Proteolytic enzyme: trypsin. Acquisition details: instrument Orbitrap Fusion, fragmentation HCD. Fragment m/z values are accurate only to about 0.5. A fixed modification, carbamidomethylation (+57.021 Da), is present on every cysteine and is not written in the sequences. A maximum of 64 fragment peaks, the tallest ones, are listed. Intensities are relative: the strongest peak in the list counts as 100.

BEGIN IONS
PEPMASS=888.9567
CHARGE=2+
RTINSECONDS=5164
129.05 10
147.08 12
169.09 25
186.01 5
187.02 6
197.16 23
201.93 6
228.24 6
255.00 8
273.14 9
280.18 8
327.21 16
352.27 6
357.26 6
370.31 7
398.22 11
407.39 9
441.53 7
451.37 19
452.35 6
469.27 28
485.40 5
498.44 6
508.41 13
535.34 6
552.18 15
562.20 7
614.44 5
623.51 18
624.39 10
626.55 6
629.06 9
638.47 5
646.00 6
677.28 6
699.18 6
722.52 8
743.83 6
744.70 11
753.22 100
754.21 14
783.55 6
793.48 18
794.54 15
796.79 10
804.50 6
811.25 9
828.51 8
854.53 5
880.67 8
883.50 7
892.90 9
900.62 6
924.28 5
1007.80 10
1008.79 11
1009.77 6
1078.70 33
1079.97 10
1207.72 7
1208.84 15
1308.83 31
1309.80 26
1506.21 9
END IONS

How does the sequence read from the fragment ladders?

Precursor record: m/z 888.9567 | charge 2+ | neutral mass 1775.899 Da.

The y-ion series, read from the C-terminus, with a start of 19.018 (water plus a proton):
y1 147.08: +128.06 = K/Q
y3 407.39: +260.31 = a gap that fits E + M, or F + L/I, or L/I + M(+15.99), or P + Y (order open)
y4 508.41: +101.02 = T
y5 623.51: +115.10 = D
y6 722.52: +99.01 = V
y7 793.48: +70.96 = A
y8 892.90: +99.42 = V
y9 1007.80: +114.90 = D
y10 1078.70: +70.90 = A
y11 1207.72: +129.02 = E
y12 1308.83: +101.11 = T
Subtract the last y ion from the whole peptide (MH+): 468.08 = a gap, not read here

Reading the b ions from the N-terminus, with a proton (1.007) as the start:
b(n) 129.05: +128.04 = a gap that fits K/Q, or A + G (order open)
b(n) 186.01: +56.96 = G
b(n) 273.14: +87.13 = S
b(n) 370.31: +97.17 = P
b(n) 469.27: +98.96 = V

Partial sequence: {128.04}GSPVTEADVAVDT{260.31}(K/Q).

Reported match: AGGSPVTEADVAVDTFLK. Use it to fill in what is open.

128.04: AG, 128.059 by calculation
260.31: FL, 260.152 by calculation
The whole peptide comes to 1775.894 Da, against 1775.899 measured.

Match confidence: almost certain
Fragment matches: 147.08 is y1, 407.39 is y3, 508.41 is y4, 623.51 is y5, 722.52 is y6, 793.48 is y7, 892.90 is y8, 1007.80 is y9, 1078.70 is y10, 1207.72 is y11, 1308.83 is y12, 753.22 is y14²⁺, 796.79 is y15²⁺, 129.05 is b2, 186.01 is b3, 273.14 is b4, 370.31 is b5, 469.27 is b6, 646.00 is y12-H2O²⁺, 255.00 is b4-H2O, 352.27 is b5-H2O, 451.37 is b6-H2O, 552.18 is b7-H2O, 441.53 is a6, 452.35 is b6-H2O iso1, 1309.80 is y12 iso1